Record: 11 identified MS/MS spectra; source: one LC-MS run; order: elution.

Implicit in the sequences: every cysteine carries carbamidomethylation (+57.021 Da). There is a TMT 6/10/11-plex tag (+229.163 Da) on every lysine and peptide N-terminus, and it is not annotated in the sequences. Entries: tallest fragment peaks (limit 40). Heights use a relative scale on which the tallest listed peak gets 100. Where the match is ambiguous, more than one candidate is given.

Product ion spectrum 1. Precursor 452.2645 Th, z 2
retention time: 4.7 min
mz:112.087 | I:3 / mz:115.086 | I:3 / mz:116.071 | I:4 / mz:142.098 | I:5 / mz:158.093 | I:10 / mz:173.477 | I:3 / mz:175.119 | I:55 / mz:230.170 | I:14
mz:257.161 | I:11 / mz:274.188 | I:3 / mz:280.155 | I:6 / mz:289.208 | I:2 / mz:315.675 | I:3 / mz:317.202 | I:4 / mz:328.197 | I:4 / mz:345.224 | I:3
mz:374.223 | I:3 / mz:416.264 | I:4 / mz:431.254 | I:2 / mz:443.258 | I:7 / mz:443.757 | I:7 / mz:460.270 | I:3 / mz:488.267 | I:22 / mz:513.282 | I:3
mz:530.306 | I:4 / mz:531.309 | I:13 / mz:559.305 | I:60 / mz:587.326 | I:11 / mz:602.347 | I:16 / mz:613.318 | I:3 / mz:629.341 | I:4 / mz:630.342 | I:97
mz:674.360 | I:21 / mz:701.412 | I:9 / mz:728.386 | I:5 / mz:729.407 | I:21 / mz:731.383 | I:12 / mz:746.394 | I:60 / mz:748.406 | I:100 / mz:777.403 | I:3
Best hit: SGNAAVR (near certain)
Monoisotopic mass: 902.5137 Da | Error: +0.9 ppm | Share of listed intensity explained: 63% | Precursor neutral mass: 902.514 Da
Fragment matches:
y1: 175.12
y2: 274.19
y3: 345.22
y4: 416.26
y5: 530.31
y6: 587.33
b1: 317.20
b2: 374.22
b3: 488.27
b4: 559.31
b5: 630.34
b6: 729.41
y1-NH3: 158.09
y2-NH3: 257.16
y3-NH3: 328.20
y5-NH3: 513.28
b5-NH3: 613.32
a1: 289.21
a3: 460.27
a4: 531.31
a5: 602.35
a6: 701.41
parent-H2O(2+): 443.26
parent-NH3(2+): 443.76
immonium R-NH3: 112.09
tag ion: 230.17

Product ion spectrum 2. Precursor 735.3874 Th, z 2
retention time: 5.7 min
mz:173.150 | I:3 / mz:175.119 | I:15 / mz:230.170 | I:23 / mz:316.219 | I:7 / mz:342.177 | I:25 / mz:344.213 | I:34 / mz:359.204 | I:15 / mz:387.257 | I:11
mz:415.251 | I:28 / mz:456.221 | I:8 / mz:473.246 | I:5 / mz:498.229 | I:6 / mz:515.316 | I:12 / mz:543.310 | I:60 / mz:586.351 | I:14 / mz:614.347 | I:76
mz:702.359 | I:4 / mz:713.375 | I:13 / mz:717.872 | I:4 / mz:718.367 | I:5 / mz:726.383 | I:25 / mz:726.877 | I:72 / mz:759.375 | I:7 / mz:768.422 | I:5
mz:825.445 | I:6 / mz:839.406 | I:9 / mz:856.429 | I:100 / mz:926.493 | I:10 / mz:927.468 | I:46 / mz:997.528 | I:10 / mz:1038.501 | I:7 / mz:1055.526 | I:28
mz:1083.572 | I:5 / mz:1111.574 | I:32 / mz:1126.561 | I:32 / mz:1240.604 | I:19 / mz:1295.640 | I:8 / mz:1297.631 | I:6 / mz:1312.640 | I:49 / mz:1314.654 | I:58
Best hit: NAQAPGGTANPSR (near certain)
Monoisotopic mass: 1468.7585 Da | Error: +1.2 ppm | Share of listed intensity explained: 82% | Precursor neutral mass: 1468.760 Da
Fragment matches:
y1: 175.12
y3: 359.20
y4: 473.25
y7: 702.36
y8: 759.38
y9: 856.43
y10: 927.47
y11: 1055.53
y12: 1126.56
b1: 344.21
b2: 415.25
b3: 543.31
b4: 614.35
b6: 768.42
b7: 825.45
b8: 926.49
b9: 997.53
b10: 1111.57
y3-NH3: 342.18
y4-NH3: 456.22
y9-NH3: 839.41
y11-NH3: 1038.50
a1: 316.22
a2: 387.26
a3: 515.32
a4: 586.35
a10: 1083.57
parent-H2O(2+): 726.38
parent-NH3(2+): 726.88
int PGGTAN: 498.23
tag ion: 230.17

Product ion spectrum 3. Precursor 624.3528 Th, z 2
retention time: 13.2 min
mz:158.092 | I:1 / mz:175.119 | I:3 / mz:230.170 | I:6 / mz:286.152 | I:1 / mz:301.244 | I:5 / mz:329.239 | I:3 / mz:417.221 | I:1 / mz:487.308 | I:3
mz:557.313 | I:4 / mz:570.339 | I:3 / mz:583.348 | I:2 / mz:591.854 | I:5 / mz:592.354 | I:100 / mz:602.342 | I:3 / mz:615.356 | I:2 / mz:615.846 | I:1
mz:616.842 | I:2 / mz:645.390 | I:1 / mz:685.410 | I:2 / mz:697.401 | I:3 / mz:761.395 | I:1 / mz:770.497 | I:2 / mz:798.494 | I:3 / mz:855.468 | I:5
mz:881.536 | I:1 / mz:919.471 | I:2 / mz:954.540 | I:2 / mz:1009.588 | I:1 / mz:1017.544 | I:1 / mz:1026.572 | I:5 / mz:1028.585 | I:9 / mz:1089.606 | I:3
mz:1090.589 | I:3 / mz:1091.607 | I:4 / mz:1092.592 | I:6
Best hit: VGTPTLM[+15.9949]GAR (very likely)
Monoisotopic mass: 1246.6906 Da | Error: +0.3 ppm | Share of listed intensity explained: 74% | Precursor neutral mass: 1246.691 Da
Fragment matches:
y1: 175.12
y7: 761.40
y9: 919.47
b1: 329.24
b3: 487.31
b5: 685.41
b6: 798.49
y1-NH3: 158.09
y3-NH3: 286.15
y7-CH4SO: 697.40
y9-CH4SO: 855.47
b7-CH4SO: 881.54
b9-CH4SO: 1009.59
a1: 301.24
a6: 770.50
parent-CH4SO(2+): 592.35
parent-H2O(2+): 615.36
parent-NH3(2+): 615.85
tag ion: 230.17

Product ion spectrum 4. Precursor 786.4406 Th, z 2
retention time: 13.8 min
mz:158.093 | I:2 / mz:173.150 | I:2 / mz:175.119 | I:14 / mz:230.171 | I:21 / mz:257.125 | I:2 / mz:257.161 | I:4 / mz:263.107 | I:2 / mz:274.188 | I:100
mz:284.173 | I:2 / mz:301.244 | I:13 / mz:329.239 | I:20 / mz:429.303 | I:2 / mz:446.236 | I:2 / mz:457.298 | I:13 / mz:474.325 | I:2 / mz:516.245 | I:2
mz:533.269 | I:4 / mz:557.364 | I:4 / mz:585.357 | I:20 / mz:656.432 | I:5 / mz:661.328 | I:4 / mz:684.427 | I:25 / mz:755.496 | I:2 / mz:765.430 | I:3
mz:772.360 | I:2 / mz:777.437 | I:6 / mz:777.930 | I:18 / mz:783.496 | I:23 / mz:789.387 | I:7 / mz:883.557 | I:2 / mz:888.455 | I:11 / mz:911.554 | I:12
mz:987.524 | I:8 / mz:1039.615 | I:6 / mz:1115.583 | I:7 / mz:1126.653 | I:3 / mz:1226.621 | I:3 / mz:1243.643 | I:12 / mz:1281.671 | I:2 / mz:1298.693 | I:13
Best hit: VQQVVQQSGDVR (near certain)
Monoisotopic mass: 1570.8630 Da | Error: +2.3 ppm | Share of listed intensity explained: 97% | Precursor neutral mass: 1570.867 Da
Fragment matches:
y1: 175.12
y2: 274.19
y4: 446.24
y5: 533.27
y6: 661.33
y7: 789.39
y8: 888.46
y9: 987.52
y10: 1115.58
y11: 1243.64
b1: 329.24
b2: 457.30
b3: 585.36
b4: 684.43
b5: 783.50
b6: 911.55
b7: 1039.62
b8: 1126.65
b10: 1298.69
y1-NH3: 158.09
y2-NH3: 257.16
y5-NH3: 516.25
y7-NH3: 772.36
y11-NH3: 1226.62
b10-NH3: 1281.67
a1: 301.24
a2: 429.30
a3: 557.36
a4: 656.43
a5: 755.50
a6: 883.56
parent-H2O(2+): 777.44
parent-NH3(2+): 777.93
int QQ: 257.13
tag ion: 230.17

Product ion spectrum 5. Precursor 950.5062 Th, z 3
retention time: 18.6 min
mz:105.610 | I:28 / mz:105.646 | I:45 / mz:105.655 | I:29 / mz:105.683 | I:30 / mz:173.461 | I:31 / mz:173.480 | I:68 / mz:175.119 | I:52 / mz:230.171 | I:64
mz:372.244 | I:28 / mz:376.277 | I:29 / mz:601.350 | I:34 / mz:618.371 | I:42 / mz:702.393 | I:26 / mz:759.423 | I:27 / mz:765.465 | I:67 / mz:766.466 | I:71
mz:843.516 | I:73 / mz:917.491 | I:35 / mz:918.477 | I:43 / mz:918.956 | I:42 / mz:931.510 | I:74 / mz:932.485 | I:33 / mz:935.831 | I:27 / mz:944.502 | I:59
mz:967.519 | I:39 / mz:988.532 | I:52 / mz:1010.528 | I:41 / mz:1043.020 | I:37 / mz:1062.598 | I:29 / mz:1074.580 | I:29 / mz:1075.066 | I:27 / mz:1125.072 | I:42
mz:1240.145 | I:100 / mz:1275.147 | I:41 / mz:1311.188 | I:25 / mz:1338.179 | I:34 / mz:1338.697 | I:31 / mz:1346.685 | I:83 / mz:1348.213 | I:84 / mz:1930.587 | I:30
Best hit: AAGTATGASAPSPSEEGVGTRPPSLPVR (very likely)
Monoisotopic mass: 2848.4882 Da | Error: +3.0 ppm | Share of listed intensity explained: 51% | Precursor neutral mass: 2848.497 Da
Fragment matches:
y1: 175.12
y7: 765.47
y12(2+): 618.37
y18(2+): 931.51
y20(2+): 1010.53
y23(2+): 1125.07
y27(2+): 1275.15
b2: 372.24
b5: 601.35
b6: 702.39
b7: 759.42
b9: 917.49
b10: 988.53
b21(2+): 1043.02
b25(2+): 1240.15
b27(2+): 1338.18
y10-NH3: 1062.60
b14-H2O: 1338.70
parent-H2O(3+): 944.50
tag ion: 230.17

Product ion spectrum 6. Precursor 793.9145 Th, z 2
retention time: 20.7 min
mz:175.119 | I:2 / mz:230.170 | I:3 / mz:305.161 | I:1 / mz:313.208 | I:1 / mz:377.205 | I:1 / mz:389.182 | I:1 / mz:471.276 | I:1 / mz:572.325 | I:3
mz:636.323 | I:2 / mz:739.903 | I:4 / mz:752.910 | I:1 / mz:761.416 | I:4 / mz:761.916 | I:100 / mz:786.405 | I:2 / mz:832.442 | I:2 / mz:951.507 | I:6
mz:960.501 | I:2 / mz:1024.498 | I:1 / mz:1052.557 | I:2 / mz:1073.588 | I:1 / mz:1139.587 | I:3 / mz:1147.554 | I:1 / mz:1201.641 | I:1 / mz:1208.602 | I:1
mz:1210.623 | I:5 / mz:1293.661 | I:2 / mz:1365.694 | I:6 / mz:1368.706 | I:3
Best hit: M[+15.9949]ASTPYQLQFR (very likely)
Monoisotopic mass: 1585.8126 Da | Error: +1.2 ppm | Share of listed intensity explained: 83% | Precursor neutral mass: 1585.814 Da
Fragment matches:
y1: 175.12
y7: 951.51
y8: 1052.56
y9: 1139.59
y10: 1210.62
b1: 377.21
b4: 636.32
b7: 1024.50
y2-NH3: 305.16
b3-CH4SO: 471.28
b4-CH4SO: 572.33
b6-CH4SO: 832.44
b7-CH4SO: 960.50
b8-CH4SO: 1073.59
b9-CH4SO: 1201.64
parent-CH4SO(2+): 761.92
tag ion: 230.17

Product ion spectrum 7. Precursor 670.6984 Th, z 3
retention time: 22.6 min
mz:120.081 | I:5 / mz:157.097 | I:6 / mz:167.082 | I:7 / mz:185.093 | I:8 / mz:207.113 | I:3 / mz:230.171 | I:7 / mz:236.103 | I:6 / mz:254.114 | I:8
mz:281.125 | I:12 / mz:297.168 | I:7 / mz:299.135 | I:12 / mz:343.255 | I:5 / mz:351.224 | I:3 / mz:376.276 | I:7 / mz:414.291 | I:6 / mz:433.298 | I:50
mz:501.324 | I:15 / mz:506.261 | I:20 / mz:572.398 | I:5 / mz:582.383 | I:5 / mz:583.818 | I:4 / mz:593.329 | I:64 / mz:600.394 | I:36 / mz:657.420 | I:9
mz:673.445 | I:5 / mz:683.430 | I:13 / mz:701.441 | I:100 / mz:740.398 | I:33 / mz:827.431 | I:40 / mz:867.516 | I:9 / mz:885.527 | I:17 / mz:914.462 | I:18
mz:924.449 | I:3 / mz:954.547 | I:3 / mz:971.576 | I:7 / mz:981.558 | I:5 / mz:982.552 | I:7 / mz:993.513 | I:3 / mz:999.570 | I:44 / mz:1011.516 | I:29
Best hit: LASVTPSNPSSFCGK (near certain)
Monoisotopic mass: 2009.0658 Da | Error: +3.8 ppm | Share of listed intensity explained: 94% | Precursor neutral mass: 2009.073 Da
Fragment matches:
y1: 376.28
y2: 433.30
y3: 593.33
y3(2+): 297.17
y4: 740.40
y5: 827.43
y6: 914.46
y7: 1011.52
y7(2+): 506.26
b1: 343.26
b2: 414.29
b3: 501.32
b4: 600.39
b5: 701.44
b7: 885.53
b8: 999.57
y7-H2O: 993.51
b4-H2O: 582.38
b5-H2O: 683.43
b7-H2O: 867.52
b8-H2O: 981.56
a4: 572.40
a5: 673.45
a8: 971.58
int PS-CO: 157.10
int PS-H2O: 167.08
int PS: 185.09
int PSN-H2O: 281.13
int PSN: 299.14
immonium F: 120.08
tag ion: 230.17
b8-H2O isotope: 982.55

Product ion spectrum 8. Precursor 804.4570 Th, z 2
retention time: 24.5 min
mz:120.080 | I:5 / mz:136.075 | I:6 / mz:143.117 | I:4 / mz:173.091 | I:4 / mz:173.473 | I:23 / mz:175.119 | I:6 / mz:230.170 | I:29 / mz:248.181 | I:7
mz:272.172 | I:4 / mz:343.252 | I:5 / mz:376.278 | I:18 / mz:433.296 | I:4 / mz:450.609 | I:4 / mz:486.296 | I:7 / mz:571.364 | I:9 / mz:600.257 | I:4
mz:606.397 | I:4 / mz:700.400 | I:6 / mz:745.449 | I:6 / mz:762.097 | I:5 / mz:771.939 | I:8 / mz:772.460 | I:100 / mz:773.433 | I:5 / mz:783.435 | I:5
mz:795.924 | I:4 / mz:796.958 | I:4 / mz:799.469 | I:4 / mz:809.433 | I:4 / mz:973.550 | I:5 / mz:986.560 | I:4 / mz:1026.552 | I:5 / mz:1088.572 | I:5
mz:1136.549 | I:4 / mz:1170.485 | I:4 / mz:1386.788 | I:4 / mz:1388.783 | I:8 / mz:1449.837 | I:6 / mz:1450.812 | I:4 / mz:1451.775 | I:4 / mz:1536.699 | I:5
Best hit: LLDEVTNM[+15.9949]AK (very likely)
Monoisotopic mass: 1606.9006 Da | Error: -0.7 ppm | Share of listed intensity explained: 24% | Precursor neutral mass: 1606.899 Da
Fragment matches:
y1: 376.28
y5: 809.43
b1: 343.25
b3: 571.36
b4: 700.40
b5: 799.47
y7-CH4SO: 973.55
y8-CH4SO: 1088.57
tag ion: 230.17

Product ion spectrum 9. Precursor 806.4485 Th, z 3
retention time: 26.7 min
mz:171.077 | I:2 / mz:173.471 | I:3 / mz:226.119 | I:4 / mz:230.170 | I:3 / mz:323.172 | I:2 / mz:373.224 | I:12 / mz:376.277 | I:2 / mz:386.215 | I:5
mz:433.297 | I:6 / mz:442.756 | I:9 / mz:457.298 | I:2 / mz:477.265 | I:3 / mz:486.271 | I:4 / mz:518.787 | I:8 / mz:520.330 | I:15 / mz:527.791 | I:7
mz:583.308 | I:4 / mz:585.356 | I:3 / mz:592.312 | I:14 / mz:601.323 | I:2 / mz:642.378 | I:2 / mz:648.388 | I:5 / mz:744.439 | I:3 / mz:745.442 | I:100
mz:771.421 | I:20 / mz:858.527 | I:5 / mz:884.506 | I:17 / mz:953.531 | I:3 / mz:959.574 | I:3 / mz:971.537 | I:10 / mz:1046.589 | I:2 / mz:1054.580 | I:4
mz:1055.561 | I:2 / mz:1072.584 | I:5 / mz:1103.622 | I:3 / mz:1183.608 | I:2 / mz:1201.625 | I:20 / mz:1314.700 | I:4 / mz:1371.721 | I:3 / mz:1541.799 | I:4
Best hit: LNQGELSTELGSTIPQSGK (near certain)
Monoisotopic mass: 2416.3215 Da | Error: +0.9 ppm | Share of listed intensity explained: 79% | Precursor neutral mass: 2416.324 Da
Fragment matches:
y1: 376.28
y2: 433.30
y3: 520.33
y4: 648.39
y5: 745.44
y5(2+): 373.22
y6: 858.53
y7: 959.57
y9: 1103.62
b2: 457.30
b3: 585.36
b4: 642.38
b5: 771.42
b6: 884.51
b7: 971.54
b8: 1072.58
b9: 1201.63
b10: 1314.70
b11: 1371.72
b7-H2O: 953.53
b8-H2O: 1054.58
b8-NH3: 1055.56
b9-H2O: 1183.61
b13-H2O: 1541.80
int PQ: 226.12
tag ion: 230.17

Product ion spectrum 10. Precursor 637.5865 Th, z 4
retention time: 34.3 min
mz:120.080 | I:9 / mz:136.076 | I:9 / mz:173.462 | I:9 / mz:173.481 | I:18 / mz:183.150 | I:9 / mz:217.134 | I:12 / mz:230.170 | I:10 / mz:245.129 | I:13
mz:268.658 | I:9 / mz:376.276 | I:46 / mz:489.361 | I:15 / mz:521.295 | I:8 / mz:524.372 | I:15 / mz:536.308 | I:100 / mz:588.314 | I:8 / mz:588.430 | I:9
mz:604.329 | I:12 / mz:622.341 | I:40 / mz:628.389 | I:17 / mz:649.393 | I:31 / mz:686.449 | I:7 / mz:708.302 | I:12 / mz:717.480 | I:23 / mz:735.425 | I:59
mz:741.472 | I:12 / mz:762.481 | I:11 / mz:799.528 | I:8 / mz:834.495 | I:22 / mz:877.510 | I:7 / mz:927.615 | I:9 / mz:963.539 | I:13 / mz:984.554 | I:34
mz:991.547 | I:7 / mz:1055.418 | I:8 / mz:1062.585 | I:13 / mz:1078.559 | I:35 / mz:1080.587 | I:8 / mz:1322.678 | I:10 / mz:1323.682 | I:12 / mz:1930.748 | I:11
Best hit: YQTLVEDPFYANDLICK (near certain)
Monoisotopic mass: 2546.3133 Da | Error: +1.4 ppm | Share of listed intensity explained: 70% | Precursor neutral mass: 2546.317 Da
Fragment matches:
y1: 376.28
y2: 536.31
y2(2+): 268.66
y3: 649.39
y4: 762.48
y5: 877.51
y6: 991.55
y7: 1062.59
b2: 521.30
b3: 622.34
b4: 735.43
b5: 834.50
b6: 963.54
b7: 1078.56
b9: 1322.68
b3-H2O: 604.33
int PF-CO: 217.13
int PF: 245.13
int PFYAND: 708.30
immonium F: 120.08
immonium Y: 136.08
tag ion: 230.17
b9 isotope: 1323.68

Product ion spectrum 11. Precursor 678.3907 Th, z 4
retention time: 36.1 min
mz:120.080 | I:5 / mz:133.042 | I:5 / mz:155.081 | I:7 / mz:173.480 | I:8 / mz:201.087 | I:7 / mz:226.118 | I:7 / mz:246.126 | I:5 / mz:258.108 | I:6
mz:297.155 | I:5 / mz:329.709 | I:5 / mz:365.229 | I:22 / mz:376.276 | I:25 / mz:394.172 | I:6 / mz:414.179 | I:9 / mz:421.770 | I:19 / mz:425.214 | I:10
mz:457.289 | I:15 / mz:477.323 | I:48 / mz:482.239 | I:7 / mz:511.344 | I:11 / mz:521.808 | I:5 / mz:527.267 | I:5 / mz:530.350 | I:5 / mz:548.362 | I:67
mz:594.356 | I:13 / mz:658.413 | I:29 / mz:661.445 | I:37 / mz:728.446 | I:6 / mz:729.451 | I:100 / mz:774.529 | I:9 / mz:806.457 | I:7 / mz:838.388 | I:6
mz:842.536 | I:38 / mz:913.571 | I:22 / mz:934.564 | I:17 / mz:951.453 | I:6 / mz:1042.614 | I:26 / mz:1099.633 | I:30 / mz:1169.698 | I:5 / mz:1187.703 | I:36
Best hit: APLFAIAEGPGAAQPGVCLLATK (near certain)
Monoisotopic mass: 2709.5293 Da | Error: +1.6 ppm | Share of listed intensity explained: 84% | Precursor neutral mass: 2709.534 Da
Fragment matches:
y1: 376.28
y2: 477.32
y3: 548.36
y4: 661.45
y5: 774.53
y6: 934.56
y9: 1187.70
y9(2+): 594.36
y14(2+): 806.46
b3: 511.34
b4: 658.41
b5: 729.45
b6: 842.54
b7: 913.57
b8: 1042.61
b9: 1099.63
y3-H2O: 530.35
y9-H2O: 1169.70
int GP: 155.08
int AE: 201.09
int QP: 226.12
int AEG: 258.11
int AQP: 297.16
int PGVC: 414.18
int PGAAQ: 425.21
int PGVCL: 527.27
immonium F: 120.08
immonium C(cam): 133.04

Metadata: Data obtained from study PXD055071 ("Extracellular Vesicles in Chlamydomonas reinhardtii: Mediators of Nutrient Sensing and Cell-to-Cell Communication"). Species of origin: Chlamydomonas reinhardtii. Experimental condition: material: extracellular vesicles from culture medium. enzyme=trypsin. Measured on Orbitrap Fusion (HCD).